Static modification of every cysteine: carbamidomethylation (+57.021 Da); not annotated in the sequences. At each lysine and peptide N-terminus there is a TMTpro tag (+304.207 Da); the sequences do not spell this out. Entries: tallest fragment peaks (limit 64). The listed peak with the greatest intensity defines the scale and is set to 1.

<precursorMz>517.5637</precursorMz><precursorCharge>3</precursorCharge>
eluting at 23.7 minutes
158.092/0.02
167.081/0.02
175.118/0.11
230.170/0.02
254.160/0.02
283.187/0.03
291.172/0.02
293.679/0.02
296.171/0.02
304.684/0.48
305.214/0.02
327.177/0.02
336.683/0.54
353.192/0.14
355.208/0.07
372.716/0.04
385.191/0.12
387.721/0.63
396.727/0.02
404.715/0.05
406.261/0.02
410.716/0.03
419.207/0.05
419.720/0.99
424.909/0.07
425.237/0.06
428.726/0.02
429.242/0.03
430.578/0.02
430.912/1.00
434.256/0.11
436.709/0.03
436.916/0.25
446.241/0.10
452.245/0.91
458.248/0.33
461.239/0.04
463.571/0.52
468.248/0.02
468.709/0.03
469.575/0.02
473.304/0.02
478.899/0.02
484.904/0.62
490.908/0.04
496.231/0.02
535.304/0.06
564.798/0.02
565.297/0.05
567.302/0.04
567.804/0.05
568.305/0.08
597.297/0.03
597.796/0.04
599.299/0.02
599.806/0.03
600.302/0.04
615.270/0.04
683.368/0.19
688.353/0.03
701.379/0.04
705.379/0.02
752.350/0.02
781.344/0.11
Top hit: ET(ph)PS(ph)PRPM(ox)R (98%)
Modified residues: phosphorylation on T2, phosphorylation on S4 and oxidation on M8 | Formula: C52[13C]7H102N16[15N]2O24P2S | Calculated monoisotopic mass: 1549.6686 Da | Error: +0.4 ppm | Share of listed intensity explained: 37% | Bond coverage: 5 of 8 | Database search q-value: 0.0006 | Species: Homo sapiens | Residues whose order the peaks leave open: P3-S4, P5-R6, P7-M8
Annotation:
y1: 175.118
y3: 419.207
y5²⁺: 336.683
y7²⁺: 468.709
b1: 434.256
b2: 615.270
y1-NH3: 158.092
y3-CH4SO: 355.208
y5-CH4SO²⁺: 304.684
y7-H3PO4²⁺: 419.720
y7-CH4SO²⁺: 436.709
b4-H3PO4: 781.344
a1: 406.261
p-H3PO4³⁺: 484.904
p-CH4SO³⁺: 496.231
tag ion: 305.214

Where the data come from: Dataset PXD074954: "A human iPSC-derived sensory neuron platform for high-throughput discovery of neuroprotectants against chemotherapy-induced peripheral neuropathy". Species sampled: Homo sapiens. SDS lysis, reduction/alkylation, methanol/chloroform precipitation, Lys-C/trypsin digestion, Fe-NTA phosphopeptide enrichment, TMTpro 18plex labelling, high-pH reversed-phase fractionation into 24 fractions, LC-MS/MS on Orbitrap Ascend. Protease: trypsin. Data were collected with HCD fragmentation on Orbitrap Ascend.